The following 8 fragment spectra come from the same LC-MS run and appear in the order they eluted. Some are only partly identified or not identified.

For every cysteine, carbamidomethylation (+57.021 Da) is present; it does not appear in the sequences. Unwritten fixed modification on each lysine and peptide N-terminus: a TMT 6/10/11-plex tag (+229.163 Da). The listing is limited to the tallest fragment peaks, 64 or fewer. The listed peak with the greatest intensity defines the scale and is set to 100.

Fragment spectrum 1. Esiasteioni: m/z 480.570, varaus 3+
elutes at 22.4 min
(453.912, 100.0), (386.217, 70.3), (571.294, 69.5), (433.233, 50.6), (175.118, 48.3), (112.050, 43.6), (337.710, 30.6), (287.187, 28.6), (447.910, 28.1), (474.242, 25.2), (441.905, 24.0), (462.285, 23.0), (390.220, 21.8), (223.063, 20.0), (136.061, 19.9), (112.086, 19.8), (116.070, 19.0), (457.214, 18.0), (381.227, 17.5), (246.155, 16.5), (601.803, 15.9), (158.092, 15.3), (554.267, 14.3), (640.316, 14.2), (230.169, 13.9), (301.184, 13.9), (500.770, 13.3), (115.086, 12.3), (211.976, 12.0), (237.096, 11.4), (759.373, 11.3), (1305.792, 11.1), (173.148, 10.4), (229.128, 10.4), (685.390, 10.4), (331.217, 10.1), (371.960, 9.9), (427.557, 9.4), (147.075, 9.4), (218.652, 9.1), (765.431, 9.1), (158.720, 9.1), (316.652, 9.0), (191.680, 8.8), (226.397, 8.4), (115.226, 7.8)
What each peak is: immonium R-NH3 at 112.086; y1-NH3 at 158.092; y1 at 175.118; y2-NH3 at 229.128; whole tag at 230.169; y2 at 246.155; b3(2+) at 301.184; b1 at 331.217; b5-H3PO4(2+) at 386.217; precursor-H3PO4(3+) at 447.910; y4-NH3 at 457.214; y4 at 474.242; y5-NH3 at 554.267; y5 at 571.294; y6-H3PO4 at 640.316
Peptide: TNRTS(ph)PNNAR
Confidence: very likely, 95%
Alternative assignments: none found
Chemical formula: C51[13C]4H96N20[15N]O22P
Theoretical neutral mass: 1438.6881 Da
Bonds covered: 6 of 9
Taxon: Homo sapiens

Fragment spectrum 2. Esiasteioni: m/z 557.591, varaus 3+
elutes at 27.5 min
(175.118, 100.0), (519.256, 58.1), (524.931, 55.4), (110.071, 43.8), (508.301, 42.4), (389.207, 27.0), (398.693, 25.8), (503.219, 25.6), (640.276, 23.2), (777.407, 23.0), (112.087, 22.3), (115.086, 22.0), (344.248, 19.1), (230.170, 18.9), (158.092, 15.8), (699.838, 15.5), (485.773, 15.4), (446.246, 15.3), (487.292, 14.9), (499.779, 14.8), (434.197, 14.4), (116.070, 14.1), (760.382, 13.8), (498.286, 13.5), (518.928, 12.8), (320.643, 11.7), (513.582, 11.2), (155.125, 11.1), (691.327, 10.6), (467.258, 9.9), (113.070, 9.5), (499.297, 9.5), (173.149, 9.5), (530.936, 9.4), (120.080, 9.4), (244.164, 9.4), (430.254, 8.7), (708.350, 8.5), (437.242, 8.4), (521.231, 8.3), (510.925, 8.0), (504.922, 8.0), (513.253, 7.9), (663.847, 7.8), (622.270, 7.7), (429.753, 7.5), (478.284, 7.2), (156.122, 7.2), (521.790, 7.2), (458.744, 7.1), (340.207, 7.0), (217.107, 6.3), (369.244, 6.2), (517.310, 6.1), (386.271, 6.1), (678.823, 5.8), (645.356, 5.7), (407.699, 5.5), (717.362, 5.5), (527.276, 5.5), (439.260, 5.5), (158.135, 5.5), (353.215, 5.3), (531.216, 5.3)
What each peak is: immonium H at 110.071; immonium R-NH3 at 112.087; immonium F at 120.080; y1-NH3 at 158.092; y1 at 175.118; whole tag at 230.170; y6-H3PO4(2+) at 320.643; b1 at 386.271; b4(2+) at 389.207; y7-H3PO4(2+) at 398.693; y4 at 434.197; b5-NH3(2+) at 458.744; b5(2+) at 467.258; b2-NH3 at 498.286; y5-H3PO4 at 503.219; precursor-H3PO4(3+) at 524.931; b6-NH3(2+) at 527.276; y6-H3PO4 at 640.276; b3-NH3 at 645.356; b10-H3PO4(2+) at 699.838; b4-NH3 at 760.382; b4 at 777.407
Peptide: REFDRHS(ph)GSDR
Confidence: very likely, 95%
Alternative assignments: REFDRHSGS(ph)DR (long shot, 5%)
Localization is not certain.
Chemical formula: C62[13C]4H105N23[15N]O25P
Theoretical neutral mass: 1669.7525 Da
Bonds covered: 5 of 10
Taxon: Homo sapiens

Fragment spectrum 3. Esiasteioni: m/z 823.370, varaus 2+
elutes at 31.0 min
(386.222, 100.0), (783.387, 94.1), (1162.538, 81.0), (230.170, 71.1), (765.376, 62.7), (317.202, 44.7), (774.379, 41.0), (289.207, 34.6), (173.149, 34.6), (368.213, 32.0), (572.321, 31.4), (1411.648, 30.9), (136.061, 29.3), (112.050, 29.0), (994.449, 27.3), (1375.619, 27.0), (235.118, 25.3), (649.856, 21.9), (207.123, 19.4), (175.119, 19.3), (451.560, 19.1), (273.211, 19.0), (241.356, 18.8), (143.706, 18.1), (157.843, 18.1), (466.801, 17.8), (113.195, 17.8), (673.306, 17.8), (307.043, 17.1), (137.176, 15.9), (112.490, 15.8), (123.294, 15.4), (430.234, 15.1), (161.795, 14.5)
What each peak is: y1 at 175.119; whole tag at 230.170; a1 at 289.207; b1 at 317.202; b2-H3PO4 at 386.222; y6 at 673.306; precursor-H3PO4(2+) at 774.379; y9 at 994.449; y11 at 1162.538
Peptide: SS(ph)PAPHSGPCPSR
Confidence: very likely, 90%
Alternative assignments: none found
Chemical formula: C62[13C]4H106N20[15N]O24PS
Theoretical neutral mass: 1644.7282 Da
Bonds covered: 5 of 12
Taxon: Homo sapiens

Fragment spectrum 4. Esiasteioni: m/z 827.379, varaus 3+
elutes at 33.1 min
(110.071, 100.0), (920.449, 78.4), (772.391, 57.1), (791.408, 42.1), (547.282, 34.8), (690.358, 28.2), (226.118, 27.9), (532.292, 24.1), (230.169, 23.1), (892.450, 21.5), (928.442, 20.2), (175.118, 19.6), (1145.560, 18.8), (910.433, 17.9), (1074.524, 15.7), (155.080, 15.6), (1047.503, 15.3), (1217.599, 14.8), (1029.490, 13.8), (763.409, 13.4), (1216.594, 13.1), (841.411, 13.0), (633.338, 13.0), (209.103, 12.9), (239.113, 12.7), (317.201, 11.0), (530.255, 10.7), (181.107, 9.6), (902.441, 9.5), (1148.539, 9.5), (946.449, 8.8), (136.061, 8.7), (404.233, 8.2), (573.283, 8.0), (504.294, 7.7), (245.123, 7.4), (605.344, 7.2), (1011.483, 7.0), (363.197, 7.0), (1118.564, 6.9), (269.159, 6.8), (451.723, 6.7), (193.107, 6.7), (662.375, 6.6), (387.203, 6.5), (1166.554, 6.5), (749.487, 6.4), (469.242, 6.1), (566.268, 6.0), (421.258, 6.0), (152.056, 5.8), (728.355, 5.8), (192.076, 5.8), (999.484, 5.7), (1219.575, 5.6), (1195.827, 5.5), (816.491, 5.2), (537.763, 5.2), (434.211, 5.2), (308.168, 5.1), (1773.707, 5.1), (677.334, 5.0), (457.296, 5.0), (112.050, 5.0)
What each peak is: immonium H at 110.071; internal PG at 155.080; y1 at 175.118; internal AH-CO at 181.107; internal AH at 209.103; internal PQ at 226.118; whole tag at 230.169; internal HT at 239.113; y2-NH3 at 245.123; b1 at 317.201; y3 at 363.197; b2 at 404.233; internal PGAAH at 434.211; a3 at 504.294; y5-NH3 at 530.255; b3 at 532.292; y5 at 547.282; a4 at 605.344; b4 at 633.338; b12(2+) at 677.334; b5 at 690.358; a6 at 763.409; y7 at 772.391; b6 at 791.408; y8-H3PO4 at 841.411; a7 at 892.450; b7-H2O at 902.441; b7 at 920.449; y9-H3PO4 at 928.442; b8-H2O at 999.484; y10-H3PO4 at 1029.490; b9 at 1074.524; b10 at 1145.560; y11-H3PO4 at 1166.554; b11 at 1216.594; b11 isotope at 1217.599
Peptide: SSQTGTEPGAAHTSS(ph)PQPSTSR
Confidence: very likely, 95%
Alternative assignments: none found
Chemical formula: C94[13C]4H160N30[15N]O42P
Theoretical neutral mass: 2479.1179 Da
Bonds covered: 15 of 21
Taxon: Homo sapiens

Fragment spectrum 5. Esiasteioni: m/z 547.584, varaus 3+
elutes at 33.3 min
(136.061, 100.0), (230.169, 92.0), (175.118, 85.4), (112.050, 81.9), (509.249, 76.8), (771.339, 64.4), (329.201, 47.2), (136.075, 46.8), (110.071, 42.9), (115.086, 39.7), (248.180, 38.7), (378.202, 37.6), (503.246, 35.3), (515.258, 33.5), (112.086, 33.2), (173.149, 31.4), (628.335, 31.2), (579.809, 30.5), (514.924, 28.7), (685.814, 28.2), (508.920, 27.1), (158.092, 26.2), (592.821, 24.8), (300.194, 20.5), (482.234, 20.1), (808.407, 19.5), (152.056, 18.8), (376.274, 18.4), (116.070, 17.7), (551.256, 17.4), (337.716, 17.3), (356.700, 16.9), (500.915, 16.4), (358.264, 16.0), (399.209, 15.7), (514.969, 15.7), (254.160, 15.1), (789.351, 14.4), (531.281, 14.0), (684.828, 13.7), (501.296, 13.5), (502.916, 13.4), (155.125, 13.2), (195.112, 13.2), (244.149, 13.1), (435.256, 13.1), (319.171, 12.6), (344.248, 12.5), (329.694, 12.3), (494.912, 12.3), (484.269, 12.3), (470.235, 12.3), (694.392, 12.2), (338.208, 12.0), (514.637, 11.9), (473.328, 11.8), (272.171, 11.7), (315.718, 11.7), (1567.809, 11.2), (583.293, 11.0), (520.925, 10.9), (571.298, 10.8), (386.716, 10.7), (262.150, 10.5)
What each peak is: immonium R-NH3 at 112.086; immonium Y at 136.075; y1-NH3 at 158.092; y1 at 175.118; whole tag at 230.169; y2 at 262.150; y3 at 319.171; b3(2+) at 329.201; b4-NH3(2+) at 378.202; b4(2+) at 386.716; y4 at 482.234; b2-NH3 at 484.269; b2 at 501.296; precursor-H3PO4(3+) at 514.924; precursor-H3PO4(3+) isotope at 515.258; y5-H3PO4 at 551.256; b10-H3PO4(2+) at 684.828; y7-H3PO4 at 771.339
Peptide: RDRDGYS(ph)YGSR
Confidence: near certain, 99%
Alternative assignments: none found
Chemical formula: C62[13C]4H103N21[15N]O25P
Theoretical neutral mass: 1639.7307 Da
Bonds covered: 7 of 10
Taxon: Homo sapiens

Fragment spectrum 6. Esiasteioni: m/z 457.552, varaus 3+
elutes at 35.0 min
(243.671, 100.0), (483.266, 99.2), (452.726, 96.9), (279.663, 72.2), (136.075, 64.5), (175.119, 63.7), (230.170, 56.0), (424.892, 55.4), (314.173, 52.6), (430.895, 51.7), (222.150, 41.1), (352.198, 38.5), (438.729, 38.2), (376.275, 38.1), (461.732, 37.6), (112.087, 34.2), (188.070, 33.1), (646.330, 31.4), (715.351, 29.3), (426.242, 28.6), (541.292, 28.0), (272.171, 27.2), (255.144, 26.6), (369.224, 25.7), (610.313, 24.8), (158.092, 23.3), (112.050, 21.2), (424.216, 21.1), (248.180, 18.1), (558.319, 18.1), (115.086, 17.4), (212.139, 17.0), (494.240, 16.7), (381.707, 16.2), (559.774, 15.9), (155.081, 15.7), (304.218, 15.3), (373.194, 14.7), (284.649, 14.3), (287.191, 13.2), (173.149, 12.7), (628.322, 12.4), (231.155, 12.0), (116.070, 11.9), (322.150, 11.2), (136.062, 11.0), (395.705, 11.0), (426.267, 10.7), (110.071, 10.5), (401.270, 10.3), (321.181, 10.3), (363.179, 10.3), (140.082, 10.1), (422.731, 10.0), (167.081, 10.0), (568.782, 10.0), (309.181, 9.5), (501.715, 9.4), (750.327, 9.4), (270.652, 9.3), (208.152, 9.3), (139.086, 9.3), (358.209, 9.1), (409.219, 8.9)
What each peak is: immonium R-NH3 at 112.087; immonium Y at 136.075; internal GP at 155.081; y1-NH3 at 158.092; y1 at 175.119; b2(2+) at 222.150; whole tag at 230.170; y2-NH3 at 255.144; y2 at 272.171; b3(2+) at 279.663; b1 at 287.191; b4-H3PO4(2+) at 314.173; y3-NH3 at 352.198; y3 at 369.224; b5-H3PO4(2+) at 395.705; y4-NH3 at 409.219; b6-H3PO4(2+) at 424.216; precursor-H3PO4(3+) at 424.892; y4 at 426.242; b2-NH3 at 426.267; b7-H3PO4(2+) at 452.726; y5 at 483.266; b7(2+) at 501.715; b3-NH3 at 541.292; b3 at 558.319; y6 at 646.330; y7-H3PO4 at 715.351
Peptide: GRDS(ph)YGGPPR
Confidence: near certain, 99%
Alternative assignments: none found
Chemical formula: C52[13C]4H89N17[15N]O20P
Theoretical neutral mass: 1369.6343 Da
Bonds covered: 9 of 9

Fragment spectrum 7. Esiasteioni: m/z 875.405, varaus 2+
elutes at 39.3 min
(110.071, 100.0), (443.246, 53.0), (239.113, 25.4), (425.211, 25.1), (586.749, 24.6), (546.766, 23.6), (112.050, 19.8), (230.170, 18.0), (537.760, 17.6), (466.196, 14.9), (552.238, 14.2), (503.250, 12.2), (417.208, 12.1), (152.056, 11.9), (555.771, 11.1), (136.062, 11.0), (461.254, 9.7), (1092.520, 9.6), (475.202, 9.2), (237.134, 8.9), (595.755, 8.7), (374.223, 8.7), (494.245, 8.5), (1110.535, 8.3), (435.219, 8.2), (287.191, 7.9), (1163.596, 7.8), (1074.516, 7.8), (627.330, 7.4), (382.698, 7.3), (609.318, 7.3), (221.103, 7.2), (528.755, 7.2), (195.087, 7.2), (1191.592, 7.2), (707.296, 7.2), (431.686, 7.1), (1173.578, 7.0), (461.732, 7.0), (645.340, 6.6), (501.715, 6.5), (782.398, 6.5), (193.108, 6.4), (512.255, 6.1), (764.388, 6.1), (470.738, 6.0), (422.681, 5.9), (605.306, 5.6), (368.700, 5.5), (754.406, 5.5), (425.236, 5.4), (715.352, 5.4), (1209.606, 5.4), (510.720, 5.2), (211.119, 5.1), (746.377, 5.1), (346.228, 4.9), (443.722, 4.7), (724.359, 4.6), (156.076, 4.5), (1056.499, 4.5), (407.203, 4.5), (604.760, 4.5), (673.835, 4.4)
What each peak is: immonium H at 110.071; internal HT-CO at 211.119; internal HT-H2O at 221.103; whole tag at 230.170; internal VH at 237.134; internal HT at 239.113; b1 at 287.191; a2 at 346.228; b2 at 374.223; y4-H2O at 425.211; b3-H2O at 443.246; b3 at 461.254; b8-H3PO4(2+) at 461.732; b7-H2O(2+) at 466.196; b7(2+) at 475.202; b8-H2O(2+) at 501.715; b8(2+) at 510.720; b9-H3PO4(2+) at 512.255; b9-H2O(2+) at 552.238; b10-H3PO4(2+) at 555.771; b10-H2O(2+) at 595.755; b10(2+) at 604.760; b11-H3PO4(2+) at 605.306; b5-H2O at 627.330; b5 at 645.340; b12-H3PO4(2+) at 673.835; b13-H3PO4(2+) at 724.359; a6 at 754.406; b6-H2O at 764.388; b6 at 782.398; b10-H3PO4 at 1110.535; b11-H3PO4 at 1209.606
Peptide: GSSPSHS(ph)ATSVHTSV
Confidence: likely, 65%
Alternative assignments: GSSPSHSAT(ph)SVHTSV (long shot, 15%); GSSPS(ph)HSATSVHTSV (long shot, 10%); GSSPSHSATS(ph)VHTSV (long shot, 5%)
Localization is not certain.
Taxon: Homo sapiens

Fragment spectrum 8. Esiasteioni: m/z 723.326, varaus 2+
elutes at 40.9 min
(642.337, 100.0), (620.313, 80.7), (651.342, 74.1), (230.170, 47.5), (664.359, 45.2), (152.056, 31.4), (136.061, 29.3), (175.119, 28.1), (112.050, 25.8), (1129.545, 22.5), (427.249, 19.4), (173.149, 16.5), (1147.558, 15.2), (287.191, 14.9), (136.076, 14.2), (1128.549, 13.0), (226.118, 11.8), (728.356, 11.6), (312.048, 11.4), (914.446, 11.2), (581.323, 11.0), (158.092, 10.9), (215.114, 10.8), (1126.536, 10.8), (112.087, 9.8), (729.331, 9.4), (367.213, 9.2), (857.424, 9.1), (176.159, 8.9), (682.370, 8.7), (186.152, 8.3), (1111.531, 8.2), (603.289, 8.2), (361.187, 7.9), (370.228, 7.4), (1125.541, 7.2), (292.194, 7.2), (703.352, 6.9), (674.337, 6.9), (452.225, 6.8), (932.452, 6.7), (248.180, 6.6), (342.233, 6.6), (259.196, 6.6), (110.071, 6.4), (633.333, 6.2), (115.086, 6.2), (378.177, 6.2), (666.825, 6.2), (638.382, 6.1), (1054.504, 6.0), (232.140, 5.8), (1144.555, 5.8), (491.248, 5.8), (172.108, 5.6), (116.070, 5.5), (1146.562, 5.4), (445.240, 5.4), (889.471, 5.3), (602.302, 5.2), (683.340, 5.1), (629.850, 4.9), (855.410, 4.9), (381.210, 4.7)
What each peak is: immonium R-NH3 at 112.087; immonium Y at 136.076; y1-NH3 at 158.092; y1 at 175.119; y2-NH3 at 215.114; internal PAG at 226.118; whole tag at 230.170; y2 at 232.140; a1 at 259.196; b1 at 287.191; b2-CH4SO at 370.228; y3-NH3 at 378.177; b3-CH4SO at 427.249; y4 at 452.225; b3 at 491.248; b5-CH4SO at 581.323; y6-NH3 at 603.289; y6 at 620.313; precursor-H3PO4(2+) at 674.337; y7-H3PO4 at 703.352; b6-H3PO4 at 728.356; y9-H3PO4 at 857.424; y10-H3PO4 at 914.446
Peptide: GM(ox)GPGT(ph)PAGYGR
Confidence: near certain, 99%
Alternative assignments: none found
Chemical formula: C55[13C]4H94N16[15N]O21PS
Theoretical neutral mass: 1444.6373 Da
Bonds covered: 6 of 11
Taxon: Homo sapiens

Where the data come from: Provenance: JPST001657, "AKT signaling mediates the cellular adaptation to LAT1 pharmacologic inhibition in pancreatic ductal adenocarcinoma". Sample origin: Homo sapiens. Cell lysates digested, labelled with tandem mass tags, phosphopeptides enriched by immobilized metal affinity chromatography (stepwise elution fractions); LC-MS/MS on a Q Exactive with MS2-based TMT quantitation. Digest: trypsin. Instrument | Q Exactive.